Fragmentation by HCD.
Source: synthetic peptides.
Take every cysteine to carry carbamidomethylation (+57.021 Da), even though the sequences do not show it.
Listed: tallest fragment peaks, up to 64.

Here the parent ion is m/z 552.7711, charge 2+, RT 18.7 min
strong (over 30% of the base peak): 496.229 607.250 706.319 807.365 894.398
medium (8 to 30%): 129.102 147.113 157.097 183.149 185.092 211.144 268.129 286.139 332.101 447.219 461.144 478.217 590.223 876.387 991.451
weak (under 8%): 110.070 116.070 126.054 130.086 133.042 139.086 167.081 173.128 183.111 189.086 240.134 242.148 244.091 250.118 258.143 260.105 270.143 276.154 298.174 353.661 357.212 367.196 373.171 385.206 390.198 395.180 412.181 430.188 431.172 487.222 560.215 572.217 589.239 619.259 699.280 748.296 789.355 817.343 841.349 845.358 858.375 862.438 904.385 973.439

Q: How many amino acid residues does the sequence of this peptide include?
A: Peptide length = 10 residues.

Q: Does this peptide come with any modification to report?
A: No, none to report.

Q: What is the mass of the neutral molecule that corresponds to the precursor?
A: 1103.528 Da. Working: subtract the proton mass 1.00728 from the m/z, then multiply by 2.

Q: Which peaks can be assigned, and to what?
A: y1 +K 147.113, y2 +E 276.154, y3 +N 390.198, y4 +G 447.219, y5 +C 607.250, y6 +V 706.319, y6 2+ 353.661, y7 +T 807.365, y8 +S 894.398, y9 +P 991.451, y9 2+ 496.229, b2 +LP 211.144, b3 +S 298.174, y1-H2O 129.102, y1-NH3 130.086, y2-H2O 258.143, y3-NH3 373.171, y4-NH3 430.188, y5-H2O 589.239, y5-NH3 590.223, y7-H2O 789.355, y7-H2O 2+ 395.180, y8-H2O 876.387, y9-H2O 973.439, y9-H2O 2+ 487.222, a2 183.149, PS-CO internal 157.097, PS-H2O internal 167.081, PS internal 185.092, ST internal 189.086, NE internal 244.091, VC internal 260.105, PST-H2O internal 268.129, PST internal 286.139, CGN internal 332.101, PSTV internal 385.206, VCGN internal 431.172, CGNE internal 461.144, immonium C(cam) 133.042

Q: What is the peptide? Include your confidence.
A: LPSTVCGNEK
Match probability: 0.99

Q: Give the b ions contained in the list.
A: b2 and b3.

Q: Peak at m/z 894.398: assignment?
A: The signal at m/z 894.398 is annotated y8: the last 8 residues (STVCGNEK), charge 1+.